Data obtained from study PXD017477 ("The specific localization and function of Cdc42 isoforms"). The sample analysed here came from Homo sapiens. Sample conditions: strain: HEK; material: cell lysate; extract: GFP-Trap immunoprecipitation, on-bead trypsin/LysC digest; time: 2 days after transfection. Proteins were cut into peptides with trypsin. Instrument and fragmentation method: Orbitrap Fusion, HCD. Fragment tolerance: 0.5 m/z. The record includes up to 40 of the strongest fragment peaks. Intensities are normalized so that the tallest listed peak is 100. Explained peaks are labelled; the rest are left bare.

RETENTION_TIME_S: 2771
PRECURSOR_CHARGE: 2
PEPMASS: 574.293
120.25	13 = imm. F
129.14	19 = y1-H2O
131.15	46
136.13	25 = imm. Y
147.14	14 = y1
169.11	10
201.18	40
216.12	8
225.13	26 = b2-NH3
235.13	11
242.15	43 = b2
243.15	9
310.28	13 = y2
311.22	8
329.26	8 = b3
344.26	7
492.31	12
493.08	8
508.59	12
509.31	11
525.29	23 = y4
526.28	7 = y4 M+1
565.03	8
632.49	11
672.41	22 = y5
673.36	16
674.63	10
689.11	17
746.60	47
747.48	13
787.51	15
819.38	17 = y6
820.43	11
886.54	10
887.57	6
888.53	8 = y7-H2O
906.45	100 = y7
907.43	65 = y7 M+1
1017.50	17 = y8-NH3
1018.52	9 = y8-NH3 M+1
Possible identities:
  LQSFFSQYK (99%)
Monoisotopic mass: 1146.5710 Da | Matched intensity: 55% | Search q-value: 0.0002 | Protein: Serine/threonine-protein kinase ATR (ATR, Q13535) | Species: Homo sapiens | Measured neutral mass: 1146.571 Da | Stretches of unproven order: L1-Q2, S6-Q7